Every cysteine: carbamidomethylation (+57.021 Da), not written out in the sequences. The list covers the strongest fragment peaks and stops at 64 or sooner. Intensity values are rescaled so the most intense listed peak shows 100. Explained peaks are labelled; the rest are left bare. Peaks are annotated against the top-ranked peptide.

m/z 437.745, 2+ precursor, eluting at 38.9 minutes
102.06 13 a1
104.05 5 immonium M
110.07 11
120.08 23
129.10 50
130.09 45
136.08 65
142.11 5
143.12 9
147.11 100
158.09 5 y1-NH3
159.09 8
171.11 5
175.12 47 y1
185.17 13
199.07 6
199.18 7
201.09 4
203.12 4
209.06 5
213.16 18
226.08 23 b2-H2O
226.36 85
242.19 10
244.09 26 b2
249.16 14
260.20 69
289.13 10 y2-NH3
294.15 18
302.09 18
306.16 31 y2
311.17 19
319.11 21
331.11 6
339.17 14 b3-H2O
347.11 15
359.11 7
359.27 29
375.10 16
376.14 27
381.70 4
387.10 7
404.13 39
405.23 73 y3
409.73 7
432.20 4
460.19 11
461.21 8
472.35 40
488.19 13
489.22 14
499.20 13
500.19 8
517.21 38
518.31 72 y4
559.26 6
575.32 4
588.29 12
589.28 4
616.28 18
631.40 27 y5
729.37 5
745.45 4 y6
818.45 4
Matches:
- ENILVMR (0.99)
Modifications: none; Molecular formula: C37H67N11O11S; Theoretical neutral mass: 873.4742 Da; Explained intensity: 26%; Backbone bonds with an ion: 6 of 6; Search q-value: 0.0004; From protein: Pre-mRNA-splicing regulator WTAP (WTAP, Q15007); Protein's organism: Homo sapiens; Order not fixed by the main ion series: none

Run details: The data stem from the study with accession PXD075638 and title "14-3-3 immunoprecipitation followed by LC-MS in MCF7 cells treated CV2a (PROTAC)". The sample analysed here came from Homo sapiens. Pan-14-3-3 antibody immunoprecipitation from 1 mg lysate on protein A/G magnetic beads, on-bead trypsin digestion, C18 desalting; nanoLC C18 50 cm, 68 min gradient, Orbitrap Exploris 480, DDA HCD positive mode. Enzyme used for proteolysis: trypsin. Mass spectrometer: Orbitrap Exploris 480. Fragmentation method: HCD.